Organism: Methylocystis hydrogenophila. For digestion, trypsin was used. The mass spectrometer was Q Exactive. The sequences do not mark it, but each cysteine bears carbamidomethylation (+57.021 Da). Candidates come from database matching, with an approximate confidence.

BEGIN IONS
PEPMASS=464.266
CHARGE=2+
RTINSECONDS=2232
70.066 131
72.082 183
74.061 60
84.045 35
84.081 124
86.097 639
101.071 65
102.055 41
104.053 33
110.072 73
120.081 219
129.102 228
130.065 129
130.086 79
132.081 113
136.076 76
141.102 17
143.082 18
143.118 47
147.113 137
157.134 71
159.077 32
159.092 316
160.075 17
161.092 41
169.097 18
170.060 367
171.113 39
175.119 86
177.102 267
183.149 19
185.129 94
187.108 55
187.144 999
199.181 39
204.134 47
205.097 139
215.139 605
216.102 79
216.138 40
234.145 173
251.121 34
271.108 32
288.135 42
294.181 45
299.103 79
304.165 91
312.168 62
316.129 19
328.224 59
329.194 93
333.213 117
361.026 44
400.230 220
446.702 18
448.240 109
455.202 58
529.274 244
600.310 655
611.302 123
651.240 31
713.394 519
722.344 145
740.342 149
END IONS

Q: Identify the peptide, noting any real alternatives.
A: TLIAEAPGR
Match probability: 99%

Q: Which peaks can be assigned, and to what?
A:
imm P: 70.066
a_1: 74.061
imm E-H2O: 84.045
imm L/I: 86.097
imm E: 102.055
AP-CO internal: 141.102
IA-CO internal: 157.134
AP internal: 169.097
y_1: 175.119
IA internal: 185.129
a_2: 187.144
b_2: 215.139
y_3-NH3: 312.168
b_3: 328.224
y_3: 329.194
y_4: 400.230
y_5: 529.274
y_6: 600.310
y_7: 713.394
Probably mixed in: WEYDVSK/2 at m/z 463.72, with y_1 147.113, y_2 234.145, b_2 316.129, y_3 333.213, y_4 448.240, y_5 611.302, y_6 740.342